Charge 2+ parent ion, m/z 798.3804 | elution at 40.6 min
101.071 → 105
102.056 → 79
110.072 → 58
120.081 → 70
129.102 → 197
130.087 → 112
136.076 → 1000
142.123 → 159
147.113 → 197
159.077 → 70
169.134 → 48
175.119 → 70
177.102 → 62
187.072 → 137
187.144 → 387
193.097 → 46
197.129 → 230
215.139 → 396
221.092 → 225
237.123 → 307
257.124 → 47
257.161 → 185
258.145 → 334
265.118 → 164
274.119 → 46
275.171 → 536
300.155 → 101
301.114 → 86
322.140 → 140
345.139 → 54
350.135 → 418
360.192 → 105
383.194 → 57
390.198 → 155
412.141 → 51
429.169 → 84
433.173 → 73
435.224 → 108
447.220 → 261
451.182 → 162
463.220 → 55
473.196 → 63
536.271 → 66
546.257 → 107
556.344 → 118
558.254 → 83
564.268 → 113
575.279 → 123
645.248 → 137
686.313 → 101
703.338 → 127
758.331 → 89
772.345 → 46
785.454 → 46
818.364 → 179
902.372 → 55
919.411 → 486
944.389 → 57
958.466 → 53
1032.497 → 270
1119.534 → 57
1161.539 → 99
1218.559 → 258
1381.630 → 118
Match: ITYGEITDQQGN(deam)QK (near certain, 99%)
Explained intensity: 86%
Backbone bonds with an ion: 12 of 13
Source protein: Single-stranded DNA-binding protein, mitochondrial (mtSSB, P54622)
Location: 115-128
Protein's organism: Drosophila melanogaster
Matched peaks: 136.076 imm. Y | 275.171 y2 | 919.411 y8 | 350.135 internal YGE | 215.139 b2 | 187.144 a2 | 258.145 y2-NH3 | 237.123 internal TY-CO | 1032.497 y9 | 447.220 y4 | 1218.559 y11 | 197.129 b2-H2O | 221.092 internal YG | 129.102 y1-H2O | 147.113 y1 | 257.161 y2-H2O | 818.364 y7 | 265.118 internal TY | 451.182 internal TYGE | 390.198 y3 | 322.140 internal TYG | 187.072 internal GE | 703.338 y6 | 575.279 y5 | 1381.630 y12 | 564.268 b5 | 130.087 y1-NH3 | 435.224 b4 | 546.257 b5-H2O | 101.071 imm. Q | 360.192 b3-H2O | 300.155 internal GEI | 686.313 y6-NH3 | 1161.539 y10 | 301.114 internal QGN(deam) | 558.254 y5-NH3 | 102.056 imm. E | 159.077 internal GE-CO | 536.271 a5 | 473.196 internal TDQQ | 463.220 internal YGEI | 345.139 internal TDQ | 257.124 internal QQ | 193.097 internal YG-CO

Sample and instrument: The material is from Drosophila melanogaster. Enzymatic digestion was performed using trypsin. Setup: Q Exactive, HCD.